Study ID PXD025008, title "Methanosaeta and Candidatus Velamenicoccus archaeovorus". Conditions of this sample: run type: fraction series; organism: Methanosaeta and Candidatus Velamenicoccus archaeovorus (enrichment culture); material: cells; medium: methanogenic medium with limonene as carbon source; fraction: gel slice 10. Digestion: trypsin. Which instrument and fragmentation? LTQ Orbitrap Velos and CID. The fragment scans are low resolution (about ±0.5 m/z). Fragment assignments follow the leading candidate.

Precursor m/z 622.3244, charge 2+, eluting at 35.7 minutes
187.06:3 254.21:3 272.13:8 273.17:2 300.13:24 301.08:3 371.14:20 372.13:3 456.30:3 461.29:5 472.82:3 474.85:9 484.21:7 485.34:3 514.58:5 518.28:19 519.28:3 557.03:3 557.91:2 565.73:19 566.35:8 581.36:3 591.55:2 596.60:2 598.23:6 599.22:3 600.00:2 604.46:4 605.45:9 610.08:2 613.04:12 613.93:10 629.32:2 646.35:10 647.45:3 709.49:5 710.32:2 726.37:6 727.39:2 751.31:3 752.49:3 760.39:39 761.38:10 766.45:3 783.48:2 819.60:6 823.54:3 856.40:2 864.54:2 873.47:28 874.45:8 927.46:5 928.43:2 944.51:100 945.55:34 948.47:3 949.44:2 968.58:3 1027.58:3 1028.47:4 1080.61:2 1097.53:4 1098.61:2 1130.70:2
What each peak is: y_4 (461.29); y_5 +G (518.28); y_6 +Q (646.35); y_7 +N (760.39); y_8 +L (873.47); y_9 +A (944.51); y_9++ (472.82); y_10++ +W (565.73); b_2 +IW (300.13); b_3 +A (371.14); b_4 +L (484.21); b_5 +N (598.23); b_6 +Q (726.37); b_7 +G (783.48); b_9 +GQ (968.58); b_10 +E (1097.53); y_6-NH3 (629.32); y_8-NH3 (856.40); y_9-NH3 (927.46); b_5-NH3 (581.36); b_6-NH3 (709.49); b_7-NH3 (766.45); b_8-NH3 (823.54); b_10-NH3 (1080.61); a_2 (272.13); a_4 (456.30); b_3 M+1 (372.13); b_4 M+1 (485.34); y_5 M+1 (519.28); b_5 M+1 (599.22); y_6 M+1 (647.45); b_6-NH3 M+1 (710.32); b_6 M+1 (727.39); y_7 M+1 (761.38); y_8 M+1 (874.45); y_9-NH3 M+1 (928.43); y_9 M+1 (945.55); b_10 M+1 (1098.61)
Candidate: IWALNQGGQEK
Posterior probability: 99%
Mods: none
Calculated monoisotopic mass: 1242.6357 Da
Precursor mass error: -1.2 ppm
Cleavages seen: 9 of 10
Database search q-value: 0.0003
Neutral mass: 1242.634 Da